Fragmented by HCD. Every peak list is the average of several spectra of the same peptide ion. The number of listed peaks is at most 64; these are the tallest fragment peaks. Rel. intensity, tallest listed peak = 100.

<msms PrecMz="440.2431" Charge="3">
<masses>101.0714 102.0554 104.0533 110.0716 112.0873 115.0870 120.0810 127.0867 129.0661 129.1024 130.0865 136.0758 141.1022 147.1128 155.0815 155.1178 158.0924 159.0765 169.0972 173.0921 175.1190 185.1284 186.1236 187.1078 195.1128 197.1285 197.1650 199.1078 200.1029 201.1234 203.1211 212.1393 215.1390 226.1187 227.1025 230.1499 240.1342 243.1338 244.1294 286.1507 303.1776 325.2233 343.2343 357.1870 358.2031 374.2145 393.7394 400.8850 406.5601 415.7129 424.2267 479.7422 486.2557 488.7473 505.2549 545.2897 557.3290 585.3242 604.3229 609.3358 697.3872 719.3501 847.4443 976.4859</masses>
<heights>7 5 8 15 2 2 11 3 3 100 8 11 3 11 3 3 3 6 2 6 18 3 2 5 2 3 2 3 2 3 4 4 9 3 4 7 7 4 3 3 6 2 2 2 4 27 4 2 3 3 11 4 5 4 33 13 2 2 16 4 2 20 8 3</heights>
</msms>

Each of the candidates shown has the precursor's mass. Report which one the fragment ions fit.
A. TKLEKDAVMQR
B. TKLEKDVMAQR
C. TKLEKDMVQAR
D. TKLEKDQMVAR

The answer is B. b and y ions matched in the spectrum: 13 for A, 15 for B, 13 for C and 12 for D.

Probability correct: 0.99
Assigned peaks: 505.2549 [y4] | 374.2145 [y3] | 719.3501 [y6] | 175.1190 [y1] | 604.3229 [y5] | 545.2897 [y9^2] | 424.2267 [y7^2] | 215.1390 [int(LE-28)] | 104.0533 [imm(M)] | 847.4443 [y7] | 230.1499 [b2] | 101.0714 [imm(Q)] | 303.1776 [y2] | 102.0554 [imm(E)] | 486.2557 [int(LEKD)] | 479.7422 [y8-18^2] | 243.1338 [int(LE)] | 609.3358 [y10^2] | 212.1393 [b2-18] | 358.2031 [b6^2] | 488.7473 [y8^2] | 286.1507 [y2-17] | 976.4859 [y8] | 158.0924 [y1-17] | 244.1294 [int(KD)] | 415.7129 [y7-17^2] | 406.5601 [y10^3] | 697.3872 [b6-18] | 343.2343 [b3] | 112.0873 [imm(R-17)] | 200.1029 [int(AQ)] | 357.1870 [y3-17] | 325.2233 [b3-18]